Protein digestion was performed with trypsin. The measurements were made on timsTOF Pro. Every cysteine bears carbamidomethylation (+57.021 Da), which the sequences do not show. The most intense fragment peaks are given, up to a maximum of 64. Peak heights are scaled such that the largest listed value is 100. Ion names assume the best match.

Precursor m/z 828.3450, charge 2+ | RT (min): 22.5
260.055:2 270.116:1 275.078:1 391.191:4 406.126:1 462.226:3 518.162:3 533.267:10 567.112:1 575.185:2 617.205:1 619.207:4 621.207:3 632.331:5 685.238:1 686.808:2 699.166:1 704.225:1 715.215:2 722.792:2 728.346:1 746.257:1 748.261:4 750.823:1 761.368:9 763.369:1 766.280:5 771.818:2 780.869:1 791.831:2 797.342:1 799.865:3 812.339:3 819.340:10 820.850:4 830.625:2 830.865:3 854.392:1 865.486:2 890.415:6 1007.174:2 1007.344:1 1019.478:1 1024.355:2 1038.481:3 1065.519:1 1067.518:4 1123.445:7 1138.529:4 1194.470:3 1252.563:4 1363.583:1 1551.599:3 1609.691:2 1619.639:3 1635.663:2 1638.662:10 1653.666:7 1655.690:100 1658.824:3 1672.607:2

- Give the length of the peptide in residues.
  It contains 14 residues.

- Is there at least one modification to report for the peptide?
  No modifications to list.

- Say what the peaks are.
  y(3) (391.191), y(4) (462.226), y(5) (533.267), y(6) (632.331), y(7) (761.368), y(8) (890.415), y(10) (1138.529), y(11) (1252.563), b(2) (275.078), b(4) (518.162), b(5) (619.207), b(6) (766.280), b(8) (1024.355), b(9) (1123.445), b(10) (1194.470), y(9)-18 (1019.478), y(12)-18 (1363.583), b(6)-18 (748.261), b(8)-17 (1007.344), prec-18^2 (819.340), prec (1655.690)

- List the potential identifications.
  #1 NCENTFEEVAASER - 99%

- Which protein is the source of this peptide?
  NADPH:adrenodoxin oxidoreductase, mitochondrial (PDIGIT_LOCUS4303, A0A9W4XJY7), residues 118 to 131.

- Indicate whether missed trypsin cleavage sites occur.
  None.